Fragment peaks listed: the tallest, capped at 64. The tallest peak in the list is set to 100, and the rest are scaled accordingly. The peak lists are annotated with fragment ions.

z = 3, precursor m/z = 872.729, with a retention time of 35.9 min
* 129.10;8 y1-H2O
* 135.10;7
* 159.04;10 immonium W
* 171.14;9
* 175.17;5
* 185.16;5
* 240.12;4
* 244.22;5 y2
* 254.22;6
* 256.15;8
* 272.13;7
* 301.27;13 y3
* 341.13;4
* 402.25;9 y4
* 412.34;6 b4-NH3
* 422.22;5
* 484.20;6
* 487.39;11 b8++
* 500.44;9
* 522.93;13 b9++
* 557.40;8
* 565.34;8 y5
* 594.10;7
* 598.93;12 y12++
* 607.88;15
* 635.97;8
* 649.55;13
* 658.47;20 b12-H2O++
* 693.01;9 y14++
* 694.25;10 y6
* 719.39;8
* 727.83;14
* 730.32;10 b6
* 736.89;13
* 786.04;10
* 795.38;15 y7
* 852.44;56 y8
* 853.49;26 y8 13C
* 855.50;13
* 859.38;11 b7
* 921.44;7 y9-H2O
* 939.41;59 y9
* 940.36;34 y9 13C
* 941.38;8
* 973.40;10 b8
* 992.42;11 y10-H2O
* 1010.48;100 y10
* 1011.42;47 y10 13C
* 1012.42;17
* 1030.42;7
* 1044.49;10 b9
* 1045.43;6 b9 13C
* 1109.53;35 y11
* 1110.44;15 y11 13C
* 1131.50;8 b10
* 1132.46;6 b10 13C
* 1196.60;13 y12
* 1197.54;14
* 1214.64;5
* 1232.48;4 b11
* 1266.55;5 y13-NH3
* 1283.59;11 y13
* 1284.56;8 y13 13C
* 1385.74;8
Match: NGEKDWENASTTSSVASGTEYTGPK
Est. probability: 0.99
Mods: none | Molecular formula: C109H166N30O45 | Calculated mass: 2615.1623 Da | Matched intensity: 73% | Bond coverage: 18 of 24 | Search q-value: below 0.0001 | Species: Homo sapiens

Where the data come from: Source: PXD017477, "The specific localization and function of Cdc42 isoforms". In terms of species, the sample is from Homo sapiens. Recorded for this sample: strain: HEK; material: cell lysate; extract: GFP-Trap immunoprecipitation, on-bead trypsin/LysC digest; time: 2 days after transfection. The enzyme used for digestion was trypsin. Fragmentation: HCD; instrument: Orbitrap Fusion. Fragment m/z values are accurate only to about 0.5.